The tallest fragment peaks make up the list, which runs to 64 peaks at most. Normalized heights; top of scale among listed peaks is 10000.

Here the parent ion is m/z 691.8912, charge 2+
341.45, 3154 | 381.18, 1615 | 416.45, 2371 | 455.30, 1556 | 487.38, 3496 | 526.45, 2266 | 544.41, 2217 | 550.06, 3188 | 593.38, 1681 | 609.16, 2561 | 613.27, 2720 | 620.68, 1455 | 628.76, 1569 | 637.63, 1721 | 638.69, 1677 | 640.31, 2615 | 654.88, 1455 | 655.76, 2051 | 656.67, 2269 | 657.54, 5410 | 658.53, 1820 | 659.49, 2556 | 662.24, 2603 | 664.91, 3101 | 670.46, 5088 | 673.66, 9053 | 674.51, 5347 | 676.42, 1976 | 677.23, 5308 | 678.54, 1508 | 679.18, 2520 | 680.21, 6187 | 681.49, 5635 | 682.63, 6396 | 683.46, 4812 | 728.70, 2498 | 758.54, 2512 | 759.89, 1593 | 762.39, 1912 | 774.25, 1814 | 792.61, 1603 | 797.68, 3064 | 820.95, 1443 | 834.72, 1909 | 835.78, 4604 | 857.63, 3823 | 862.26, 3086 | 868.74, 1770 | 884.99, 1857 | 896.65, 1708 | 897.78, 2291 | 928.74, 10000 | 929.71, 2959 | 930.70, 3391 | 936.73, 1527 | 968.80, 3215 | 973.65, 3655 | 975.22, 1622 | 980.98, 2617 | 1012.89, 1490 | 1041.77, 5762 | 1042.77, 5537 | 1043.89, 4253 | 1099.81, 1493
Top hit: VGQAVAEAAVAAGLR (very strong)
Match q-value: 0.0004
Order taken from the database: V1-Q3, A4-V5, A12-R15
Fragment assignments: 416.45 [y4], 455.30 [b5], 487.38 [y5], 526.45 [b6], 550.06 [y12 2+], 657.54 [y7], 658.53 [y7 M+1], 728.70 [y8], 797.68 [b9], 857.63 [y9], 896.65 [b10], 928.74 [y10], 929.71 [y10 M+1]

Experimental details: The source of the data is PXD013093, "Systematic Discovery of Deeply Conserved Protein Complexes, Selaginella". Derived from Selaginella moellendorffii. Conditions of this sample: run type: fraction series; material: green tissue; extract: native protein extract, size exclusion chromatography; fraction: SEC fraction 33. The protease used was trypsin. These spectra were measured on Orbitrap Fusion Lumos. The fragment scans are low resolution (about ±0.5 m/z).